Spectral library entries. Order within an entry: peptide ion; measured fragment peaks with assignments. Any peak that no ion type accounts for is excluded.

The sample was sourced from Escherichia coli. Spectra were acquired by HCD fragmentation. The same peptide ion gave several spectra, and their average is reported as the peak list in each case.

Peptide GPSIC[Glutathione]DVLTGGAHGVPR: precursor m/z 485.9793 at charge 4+
```
	155.082, 386 b2
	175.120, 521 y1
	216.098, 114 internal TGG
	242.114, 130 b3
	272.172, 295 y2
	283.165, 447 y5++
	347.194, 118 y7++
	371.244, 208 y3
	375.705, 476 y8++
	417.220, 112 y9-H2O++
	426.229, 999 y9++
	428.263, 630 y4
	482.770, 383 y10++
	532.304, 147 y11++
	565.322, 359 y5
	750.405, 406 y8
	851.454, 324 y9
```
Conf.: 0.99

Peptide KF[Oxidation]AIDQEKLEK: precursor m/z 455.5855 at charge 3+
```
	120.079, 189 imm(F)
	129.100, 999 y1-H2O
	130.085, 215 y1-NH3
	147.111, 298 y1
	258.142, 107 y2-H2O
	276.154, 127 y2
	300.149, 68 internal AID
	373.133, 81 internal DQE
	379.208, 80 y6-NH3++
	389.236, 131 y3
	445.230, 207 y7++
	449.906, 165 p-NH3+++
	450.241, 212 p-NH3+++ M+1
	501.770, 186 y8++
	517.328, 91 y4
	537.289, 275 y9++
	618.818, 198 y10++
	646.366, 152 y5
	889.450, 417 y7
	1002.532, 144 y8
	1073.582, 72 y9
```
Conf.: 0.99